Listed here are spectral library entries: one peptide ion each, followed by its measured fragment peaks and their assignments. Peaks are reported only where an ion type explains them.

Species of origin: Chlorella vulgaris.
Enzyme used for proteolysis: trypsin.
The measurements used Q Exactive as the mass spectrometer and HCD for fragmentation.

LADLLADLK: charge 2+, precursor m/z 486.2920
-----
• [858.491, 310] y(8)
• [787.457, 481] y(7)
• [672.424, 154] y(6)
• [559.346, 186] y(5)
• [446.260, 168] y(4)
• [413.239, 204] b(4)
• [300.154, 542] b(3)
• [260.196, 392] y(2)
• [185.128, 339] b(2)
• [157.133, 714] a(2)
• [147.113, 446] y(1)
• [130.086, 282] y(1)-17
• [129.102, 999] y(1)-18
-----
Certainty: 99%

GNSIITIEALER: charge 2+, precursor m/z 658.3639
-----
• [1057.627, 117] y(9)
• [944.540, 952] y(8)
• [831.456, 999] y(7)
• [730.410, 273] y(6)
• [617.323, 294] y(5)
• [488.283, 240] y(4)
• [417.244, 62] y(3)
• [372.188, 96] b(4)
• [354.177, 264] b(4)-18
• [344.191, 82] a(4)
• [304.161, 64] y(2)
• [259.103, 435] b(3)
• [241.093, 632] b(3)-18
• [215.139, 131] int(IT)
• [201.123, 249] int(SI)
• [197.128, 63] int(IT-18)
• [187.144, 91] int(IT-28)
• [183.113, 87] int(SI-18)
• [175.119, 356] y(1)
• [173.128, 187] int(SI-28)
• [172.072, 298] b(2)
• [158.092, 65] y(1)-17
• [155.045, 84] b(2)-17
• [102.055, 90] imm. E
-----
Certainty: 99%